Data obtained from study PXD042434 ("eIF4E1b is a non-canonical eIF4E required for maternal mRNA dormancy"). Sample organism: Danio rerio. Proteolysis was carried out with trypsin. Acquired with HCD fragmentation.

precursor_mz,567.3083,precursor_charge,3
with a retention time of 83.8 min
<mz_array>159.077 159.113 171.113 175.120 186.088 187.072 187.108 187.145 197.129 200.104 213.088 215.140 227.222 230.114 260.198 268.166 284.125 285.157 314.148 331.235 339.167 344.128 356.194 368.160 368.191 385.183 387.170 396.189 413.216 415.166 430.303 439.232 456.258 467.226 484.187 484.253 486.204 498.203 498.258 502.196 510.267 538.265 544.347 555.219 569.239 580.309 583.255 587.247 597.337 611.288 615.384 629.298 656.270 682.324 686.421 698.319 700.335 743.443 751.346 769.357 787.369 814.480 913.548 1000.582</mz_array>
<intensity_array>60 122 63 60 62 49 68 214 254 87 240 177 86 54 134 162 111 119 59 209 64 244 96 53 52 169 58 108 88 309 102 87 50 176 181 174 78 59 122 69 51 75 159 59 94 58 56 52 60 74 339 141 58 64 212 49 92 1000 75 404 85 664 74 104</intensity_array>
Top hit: ITAPDMASVAGAANVAIK
Assignment confidence: 99%
Modifications: none
Molecular formula: C73H126N20O24S
Bond coverage: 13 of 17
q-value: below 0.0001
Observed mass: 1698.903 Da
Order taken from the database: I1-T2, A3-D5, I17-K18
Fragment annotation: y8 (743.443), y9 (814.480), b8-H2O (769.357), y6 (615.384), internal-APDM (415.166), b2-H2O (197.129), internal-PDM (344.128), internal-PD (213.088), a2 (187.145), y7 (686.421), y3 (331.235), b2 (215.140), b3-H2O (268.166), y5 (544.347), b6 (629.298), y2 (260.198), internal-SV-CO (159.113), b5 (498.258), internal-ANV (285.157), internal-APD (284.125), y11 (1000.582), y4 (430.303), internal-AANV (356.194), b7 (700.335), internal-AGA (200.104), b8 (787.369), b6-H2O (611.288), y10 (913.548), internal-PDMAS (502.196), internal-SV (187.108), b7-H2O (682.324), internal-VA (171.113), internal-AN (186.088), internal-AS (159.077), internal-GAAN (314.148)